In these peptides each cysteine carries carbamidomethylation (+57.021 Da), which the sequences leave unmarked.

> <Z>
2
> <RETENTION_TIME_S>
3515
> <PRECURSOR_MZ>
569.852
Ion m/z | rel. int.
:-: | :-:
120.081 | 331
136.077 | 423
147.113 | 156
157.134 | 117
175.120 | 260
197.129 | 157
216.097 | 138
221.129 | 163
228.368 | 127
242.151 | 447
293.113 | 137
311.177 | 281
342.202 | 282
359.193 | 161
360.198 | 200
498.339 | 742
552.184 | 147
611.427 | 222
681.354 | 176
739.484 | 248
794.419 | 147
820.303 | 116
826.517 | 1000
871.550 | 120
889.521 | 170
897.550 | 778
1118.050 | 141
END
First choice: GAIASQIPLIR (confident)
Modifications: none; Theoretical neutral mass: 1137.6870 Da; Explained intensity: 52%; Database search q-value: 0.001
Fragment annotation:
- 175.120: y1
- 216.097: internal SQ
- 242.151: b3
- 498.339: y4
- 611.427: y5
- 739.484: y6
- 826.517: y7
- 897.550: y8

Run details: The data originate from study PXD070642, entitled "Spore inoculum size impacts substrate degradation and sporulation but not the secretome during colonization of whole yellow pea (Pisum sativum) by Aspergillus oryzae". Species listed for the study: Lathyrus oleraceus and Aspergillus oryzae RIB40. Recorded for this sample: material: aqueous extract of colonized pea; time: 7 days; medium: whole yellow pea (solid-state fermentation). For digestion, trypsin was used. Measured on Orbitrap Exploris 480.